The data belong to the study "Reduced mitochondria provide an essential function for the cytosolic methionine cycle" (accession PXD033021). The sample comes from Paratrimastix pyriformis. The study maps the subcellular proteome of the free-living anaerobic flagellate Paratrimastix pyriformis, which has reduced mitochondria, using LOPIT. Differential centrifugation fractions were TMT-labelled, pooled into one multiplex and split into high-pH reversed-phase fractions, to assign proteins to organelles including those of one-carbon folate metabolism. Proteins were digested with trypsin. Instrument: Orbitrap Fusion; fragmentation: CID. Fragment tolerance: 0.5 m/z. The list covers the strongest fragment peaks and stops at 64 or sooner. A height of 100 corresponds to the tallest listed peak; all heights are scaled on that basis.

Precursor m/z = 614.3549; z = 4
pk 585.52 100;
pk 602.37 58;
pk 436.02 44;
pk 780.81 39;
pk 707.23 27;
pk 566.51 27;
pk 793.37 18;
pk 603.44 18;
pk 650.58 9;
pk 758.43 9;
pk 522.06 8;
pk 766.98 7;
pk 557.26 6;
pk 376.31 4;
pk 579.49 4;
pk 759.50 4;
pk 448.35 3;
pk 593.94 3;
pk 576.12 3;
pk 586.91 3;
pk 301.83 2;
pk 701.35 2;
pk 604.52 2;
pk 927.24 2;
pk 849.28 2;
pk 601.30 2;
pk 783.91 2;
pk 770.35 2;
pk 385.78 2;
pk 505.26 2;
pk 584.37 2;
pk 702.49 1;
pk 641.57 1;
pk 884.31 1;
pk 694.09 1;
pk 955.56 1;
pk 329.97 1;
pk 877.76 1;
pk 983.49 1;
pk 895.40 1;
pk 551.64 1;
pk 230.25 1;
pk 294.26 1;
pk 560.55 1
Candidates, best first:
1. [TMT6plex]-AK[TMT6plex]PN[Deamidated]GDGSILFHGVPEK[TMT6plex] (prob. 90%)
Modified residues: a TMT 6/10/11-plex tag on the N-terminus, a TMT 6/10/11-plex tag on K2, deamidation on N4 and a TMT 6/10/11-plex tag on K17
Monoisotopic mass: 2453.3887 Da
Mass error: +0.7 ppm
Protein: Uncharacterized protein (PAPYR_6440, A0ABQ8UF94)
Residues: 228-244
Taxon: Paratrimastix pyriformis
Order not fixed by the main ion series: A1-N4, G5-I9, L10-F11, P15-E16
Fragment ions: y3^2 = 301.83; y1 = 376.31; b4^2 = 436.02; y6^2 = 448.35; b12^3 = 566.51; y3 = 602.37; y3 isotope = 603.44; b9^2 = 650.58; y4 = 701.35; b10^2 or y11^2 = 707.23; y5 = 758.43; y5 isotope = 759.50; b11^2 = 780.81; y13^2 = 793.37